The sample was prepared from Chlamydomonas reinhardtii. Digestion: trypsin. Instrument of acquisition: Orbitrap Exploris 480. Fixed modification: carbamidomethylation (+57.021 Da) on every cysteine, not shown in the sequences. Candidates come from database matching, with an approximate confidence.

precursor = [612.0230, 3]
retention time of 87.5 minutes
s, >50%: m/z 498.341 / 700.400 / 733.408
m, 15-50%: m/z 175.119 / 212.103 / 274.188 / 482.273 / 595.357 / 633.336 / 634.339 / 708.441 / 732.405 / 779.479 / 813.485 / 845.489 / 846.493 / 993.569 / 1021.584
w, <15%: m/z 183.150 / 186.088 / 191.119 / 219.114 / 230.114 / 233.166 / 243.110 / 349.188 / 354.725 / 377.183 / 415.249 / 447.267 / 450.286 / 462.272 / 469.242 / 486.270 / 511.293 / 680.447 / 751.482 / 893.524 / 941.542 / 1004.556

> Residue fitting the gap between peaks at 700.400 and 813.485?
That is a gap of 113.085, so it matches leucine or isoleucine (L/I) (residue mass 113.084).

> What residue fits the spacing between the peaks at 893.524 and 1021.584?
The difference is 128.060, which corresponds to glutamine (Q), residue mass 128.059.

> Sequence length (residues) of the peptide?
A total of 16 residues.

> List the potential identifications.
RPIDLIANQISDPILR (near certain, 99%)

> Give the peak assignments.
* 175.119 = y1
* 498.341 = y4
* 700.400 = y6
* 813.485 = y7
* 941.542 = y8
* 482.273 = b4
* 595.357 = b5
* 708.441 = b6
* 354.725 = b6++
* 779.479 = b7
* 893.524 = b8
* 447.267 = b8++
* 1021.584 = b9
* 511.293 = b9++
* 462.272 = y8-H2O++
* 1004.556 = b9-NH3
* 680.447 = a6
* 751.482 = a7
* 186.088 = int AN
* 243.110 = int NQ
Further peaks fit a co-eluting peptide: ASAFIVFPDVR/2 at m/z 611.34, with b3 230.114, y2 274.188, b4 377.183, y4 486.270, y5 633.336, y6 732.405, y7 845.489